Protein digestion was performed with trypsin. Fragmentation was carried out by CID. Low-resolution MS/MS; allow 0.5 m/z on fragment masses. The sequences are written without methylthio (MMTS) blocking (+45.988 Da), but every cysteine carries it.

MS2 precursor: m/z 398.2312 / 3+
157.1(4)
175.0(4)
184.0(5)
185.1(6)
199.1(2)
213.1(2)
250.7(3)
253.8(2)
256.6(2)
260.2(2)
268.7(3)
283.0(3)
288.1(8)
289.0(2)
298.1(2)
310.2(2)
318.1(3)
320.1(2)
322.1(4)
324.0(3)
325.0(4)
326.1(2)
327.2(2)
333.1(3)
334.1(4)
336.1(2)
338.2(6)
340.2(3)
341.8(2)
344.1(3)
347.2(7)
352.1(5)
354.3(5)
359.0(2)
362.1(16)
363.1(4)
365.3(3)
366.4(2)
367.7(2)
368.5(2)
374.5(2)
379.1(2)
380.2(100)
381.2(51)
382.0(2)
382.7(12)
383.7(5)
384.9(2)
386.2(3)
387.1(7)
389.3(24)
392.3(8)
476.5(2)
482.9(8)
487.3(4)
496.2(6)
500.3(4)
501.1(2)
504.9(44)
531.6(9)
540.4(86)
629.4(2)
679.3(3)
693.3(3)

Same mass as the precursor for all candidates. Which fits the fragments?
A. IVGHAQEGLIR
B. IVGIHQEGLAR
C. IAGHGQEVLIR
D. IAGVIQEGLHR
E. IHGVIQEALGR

C

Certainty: 0.99
Fragment assignments: 175.0: y1 | 288.1: y2 | 500.3: y4 | 504.9: y9 2+ | 540.4: y10 2+ | 185.1: b2 | 693.3: b7 | 362.1: b4-NH3 | 531.6: y10-H2O 2+ or y10-NH3 2+ | 392.3: p-H2O 3+ | 363.1: b4-NH3 M+1 | 501.1: y4 M+1